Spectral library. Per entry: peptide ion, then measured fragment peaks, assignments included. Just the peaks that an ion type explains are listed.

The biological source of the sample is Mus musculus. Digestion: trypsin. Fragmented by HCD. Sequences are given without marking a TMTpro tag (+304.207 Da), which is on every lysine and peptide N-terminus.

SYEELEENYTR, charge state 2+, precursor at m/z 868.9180
pic 112.087 / 0.102 <imm(R-17)>
pic 136.076 / 0.362 <imm(Y)>
pic 158.092 / 0.152 <y1-17>
pic 175.119 / 0.831 <y1>
pic 243.134 / 0.081 <EL internal>
pic 244.093 / 0.089 <EN internal>
pic 259.092 / 0.112 <EE internal>
pic 259.140 / 0.253 <y2-17>
pic 276.167 / 0.168 <y2>
pic 305.214 / 0.179 <intact tag>
pic 364.252 / 0.114 <a1>
pic 392.247 / 0.437 <b1>
pic 422.204 / 0.104 <y3-17>
pic 439.230 / 0.167 <y3>
pic 527.315 / 0.092 <a2>
pic 536.247 / 0.250 <y4-17>
pic 553.273 / 0.950 <y4>
pic 555.311 / 0.225 <b2>
pic 656.359 / 0.079 <a3>
pic 682.315 / 0.836 <y5>
pic 684.353 / 0.480 <b3>
pic 785.403 / 0.108 <a4>
pic 811.357 / 0.199 <y6>
pic 813.396 / 1.000 <b4>
pic 859.914 / 0.380 <precursor-18^2>
pic 924.443 / 0.646 <y7>
pic 926.480 / 0.616 <b5>
pic 1027.528 / 0.084 <a6>
pic 1035.476 / 0.101 <y8-18>
pic 1053.484 / 0.635 <y8>
pic 1055.523 / 0.583 <b6>
pic 1182.527 / 0.328 <y9>
pic 1184.567 / 0.354 <b7>
pic 1298.610 / 0.315 <b8>
pic 1345.590 / 0.573 <y10>
pic 1461.667 / 0.077 <b9>
Confidence in the match: almost certain

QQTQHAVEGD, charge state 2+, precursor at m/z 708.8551
pic 110.071 / 0.721 <imm(H)>
pic 181.108 / 0.050 <HA-28 internal>
pic 209.104 / 0.095 <HA internal>
pic 212.103 / 0.025 <QT-18 internal>
pic 230.114 / 0.028 <QT internal>
pic 302.098 / 0.027 <y3-18>
pic 308.173 / 0.045 <HAV internal>
pic 320.110 / 0.026 <y3>
pic 367.173 / 0.022 <TQH internal>
pic 433.273 / 0.129 <b1>
pic 455.246 / 0.065 <b5-18^2>
pic 455.739 / 0.100 <b5-17^2>
pic 464.252 / 1.000 <b5^2>
pic 490.765 / 0.037 <b6-18^2>
pic 499.771 / 0.834 <b6^2>
pic 549.305 / 0.228 <b7^2>
pic 561.333 / 0.114 <b2>
pic 613.826 / 0.065 <b8^2>
pic 627.273 / 0.065 <y6>
pic 644.370 / 0.034 <b3-18>
pic 662.379 / 0.126 <b3>
pic 699.854 / 0.034 <precursor-18^2>
pic 700.348 / 0.035 <precursor-17^2>
pic 762.444 / 0.095 <a4>
pic 772.429 / 0.066 <b4-18>
pic 790.438 / 0.700 <b4>
pic 899.504 / 0.041 <a5>
pic 927.496 / 0.055 <b5>
pic 998.536 / 0.032 <b6>
Confidence in the match: almost certain

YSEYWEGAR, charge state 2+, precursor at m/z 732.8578
pic 112.087 / 0.142 <imm(R-17)>
pic 136.076 / 0.291 <imm(Y)>
pic 158.092 / 0.295 <y1-17>
pic 159.092 / 0.502 <imm(W)>
pic 175.119 / 0.851 <y1>
pic 229.130 / 0.078 <y2-17>
pic 286.151 / 0.197 <y3-17>
pic 303.177 / 1.000 <y3>
pic 305.214 / 0.132 <intact tag>
pic 380.145 / 0.083 <SEY internal>
pic 415.193 / 0.092 <y4-17>
pic 432.220 / 0.085 <y4>
pic 440.283 / 0.156 <a1>
pic 468.279 / 0.262 <b1>
pic 555.312 / 0.095 <b2>
pic 601.273 / 0.104 <y5-17>
pic 618.299 / 0.157 <y5>
pic 656.358 / 0.080 <a3>
pic 684.354 / 0.469 <b3>
pic 723.852 / 0.104 <precursor-18^2>
pic 781.362 / 0.706 <y6>
pic 819.421 / 0.154 <a4>
pic 847.417 / 0.762 <b4>
pic 910.406 / 0.115 <y7>
pic 997.437 / 0.431 <y8>
pic 1005.499 / 0.107 <a5>
pic 1033.493 / 0.265 <b5>
pic 1162.539 / 0.245 <b6>
pic 1219.548 / 0.084 <b7>
Confidence in the match: almost certain

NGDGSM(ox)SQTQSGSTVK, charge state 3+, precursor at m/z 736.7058
pic 145.061 / 0.046 <GS internal>
pic 212.103 / 0.075 <QT-18 internal>
pic 216.098 / 0.116 <SQ internal>
pic 228.098 / 0.044 <GST-18 internal>
pic 230.114 / 0.075 <QT internal>
pic 232.092 / 0.073 <SGS internal>
pic 246.108 / 0.046 <GST internal>
pic 299.136 / 0.054 <SQT-18 internal>
pic 305.214 / 0.075 <intact tag>
pic 317.145 / 0.072 <SQT internal>
pic 333.141 / 0.045 <SGST internal>
pic 419.258 / 0.083 <b1>
pic 451.320 / 1.000 <y1>
pic 550.389 / 0.517 <y2>
pic 591.306 / 0.186 <b3>
pic 648.328 / 0.160 <b4>
pic 651.437 / 0.215 <y3>
pic 717.350 / 0.213 <b5-18>
pic 738.468 / 0.207 <y4>
pic 777.481 / 0.046 <y5-18>
pic 795.490 / 0.283 <y5>
pic 864.512 / 0.068 <y6-18>
pic 882.522 / 0.328 <y6>
pic 993.555 / 0.073 <y7-17>
pic 1097.486 / 0.144 <b8>
pic 1326.591 / 0.067 <b10>
Confidence in the match: almost certain